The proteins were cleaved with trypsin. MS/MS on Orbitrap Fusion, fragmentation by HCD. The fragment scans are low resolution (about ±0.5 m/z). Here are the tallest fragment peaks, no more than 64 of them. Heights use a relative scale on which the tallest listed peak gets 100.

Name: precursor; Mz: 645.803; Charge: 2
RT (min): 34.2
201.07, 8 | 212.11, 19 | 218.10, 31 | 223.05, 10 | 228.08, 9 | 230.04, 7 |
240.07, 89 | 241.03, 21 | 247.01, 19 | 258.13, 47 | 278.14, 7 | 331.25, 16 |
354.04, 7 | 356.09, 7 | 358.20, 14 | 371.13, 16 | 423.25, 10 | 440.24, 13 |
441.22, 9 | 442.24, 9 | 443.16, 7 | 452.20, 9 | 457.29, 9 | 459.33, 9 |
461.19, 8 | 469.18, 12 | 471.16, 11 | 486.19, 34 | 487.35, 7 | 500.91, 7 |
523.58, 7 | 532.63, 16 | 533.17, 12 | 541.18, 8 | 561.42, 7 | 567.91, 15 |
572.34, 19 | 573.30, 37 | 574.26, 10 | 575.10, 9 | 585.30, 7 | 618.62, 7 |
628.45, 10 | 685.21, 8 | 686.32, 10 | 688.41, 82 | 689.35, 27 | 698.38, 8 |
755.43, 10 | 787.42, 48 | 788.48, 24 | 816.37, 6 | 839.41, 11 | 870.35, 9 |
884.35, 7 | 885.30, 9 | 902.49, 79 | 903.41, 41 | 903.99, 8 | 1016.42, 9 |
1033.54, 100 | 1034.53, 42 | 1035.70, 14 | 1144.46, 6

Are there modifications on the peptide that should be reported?
No modification to report.

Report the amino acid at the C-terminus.
K (lysine).

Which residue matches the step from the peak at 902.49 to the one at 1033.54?
Spacing 131.05 -> methionine (M), residue mass 131.04.

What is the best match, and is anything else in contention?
{"EQMDVDNQIAK": 0.99}

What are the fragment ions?
1033.54 y9, 240.07 b2-H2O, 688.41 y6, 902.49 y8, 787.42 y7, 258.13 b2, 1034.53 y9+i, 903.41 y8+i, 573.30 y5, 486.19 b4-H2O, 218.10 y2, 689.35 y6+i, 788.48 y7+i, 371.13 b3-H2O, 331.25 y3, 574.26 y5+i, 459.33 y4, 442.24 y4-NH3, 201.07 y2-NH3, 884.35 y8-H2O, 230.04 a2, 487.35 b4-H2O+i, 585.30 b5-H2O

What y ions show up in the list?
y2, y3, y4, y5, y6, y7, y8 and y9.

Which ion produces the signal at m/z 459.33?
m/z 459.33 is assigned as y4, that is, the last 4 residues (QIAK), charge 1+.

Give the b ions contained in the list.
b2.

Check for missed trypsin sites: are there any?
Missed cleavages: none.